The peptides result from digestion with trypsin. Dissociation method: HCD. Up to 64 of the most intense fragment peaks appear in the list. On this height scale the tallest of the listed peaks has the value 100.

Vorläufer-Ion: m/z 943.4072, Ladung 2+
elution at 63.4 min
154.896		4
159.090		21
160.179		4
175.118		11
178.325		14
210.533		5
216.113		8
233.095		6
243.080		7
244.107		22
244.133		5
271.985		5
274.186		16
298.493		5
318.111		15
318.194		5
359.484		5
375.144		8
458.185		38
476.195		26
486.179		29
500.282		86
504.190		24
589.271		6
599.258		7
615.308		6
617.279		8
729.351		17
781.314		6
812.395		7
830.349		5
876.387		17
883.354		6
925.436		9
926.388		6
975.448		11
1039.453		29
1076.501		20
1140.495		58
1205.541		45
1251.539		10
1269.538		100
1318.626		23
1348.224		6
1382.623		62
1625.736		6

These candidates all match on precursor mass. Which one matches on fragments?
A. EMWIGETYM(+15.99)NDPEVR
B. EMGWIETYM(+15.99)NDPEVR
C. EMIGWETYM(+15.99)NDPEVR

The answer is B, EMGWIETYM(+15.99)NDPEVR. In terms of matched b and y ions, the counts are 11 for A, 14 for B and 11 for C.

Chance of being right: 99%
Peak labels: 159.090 [W immonium], 175.118 [y1+], 216.113 [internal GW-CO], 233.095 [a2+], 243.080 [b2-H2O+], 244.107 [internal GW], 274.186 [y2+], 318.111 [b3+], 476.195 [a4+], 486.179 [b4-H2O+], 500.282 [y4+], 504.190 [b4+], 599.258 [b5-H2O+], 615.308 [y5+], 617.279 [b5+], 729.351 [y6+], 876.387 [y7+], 975.448 [y8-CH4SO+], 1039.453 [y8+], 1076.501 [y9-CH4SO+], 1140.495 [y9+], 1205.541 [y10-CH4SO+], 1251.539 [y10-H2O+], 1269.538 [y10+], 1318.626 [y11-CH4SO+], 1382.623 [y11+], 1625.736 [y13+]